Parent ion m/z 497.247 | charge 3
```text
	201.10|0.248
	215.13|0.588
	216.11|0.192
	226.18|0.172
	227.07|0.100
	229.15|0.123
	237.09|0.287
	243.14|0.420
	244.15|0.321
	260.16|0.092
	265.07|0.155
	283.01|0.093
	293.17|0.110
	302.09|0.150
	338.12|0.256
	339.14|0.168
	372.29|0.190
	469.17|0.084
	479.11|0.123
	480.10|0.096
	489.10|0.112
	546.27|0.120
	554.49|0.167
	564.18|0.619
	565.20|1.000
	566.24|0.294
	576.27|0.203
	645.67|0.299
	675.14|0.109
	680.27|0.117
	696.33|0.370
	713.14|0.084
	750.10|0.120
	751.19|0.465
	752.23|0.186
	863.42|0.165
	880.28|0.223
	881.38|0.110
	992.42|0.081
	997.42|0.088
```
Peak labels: y9 2+ at 564.18, y2-NH3 at 243.14, y11 2+ at 696.33, y10 2+ at 645.67, b6-H2O 2+ at 338.12, b2 at 201.10, y4 at 554.49, y2 at 260.16, y8 at 997.42, b8 2+ at 469.17
First choice: VTYEEAKDYMLK
Estimated confidence: 0.99
Next best: none close
Monoisotopic mass: 1488.7170 Da
Share of listed intensity explained: 30%
Bonds covered: 6 of 11
Organism: Bacillus subtilis
Observed mass: 1488.719 Da
Residues the ladder does not order: E5-D8, Y9-M10, L11-K12

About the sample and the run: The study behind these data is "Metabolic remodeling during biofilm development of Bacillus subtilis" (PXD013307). The analysed material came from Bacillus subtilis subsp. subtilis NCIB 3610 = ATCC 6051 = DSM 10. Experimental condition: strain: NCIB 3610; material: pellicle biofilm cells; time: 32 h. Enzymatic digestion was performed using trypsin. Fragmented by HCD. Expect fragment mass errors of up to 0.5 m/z.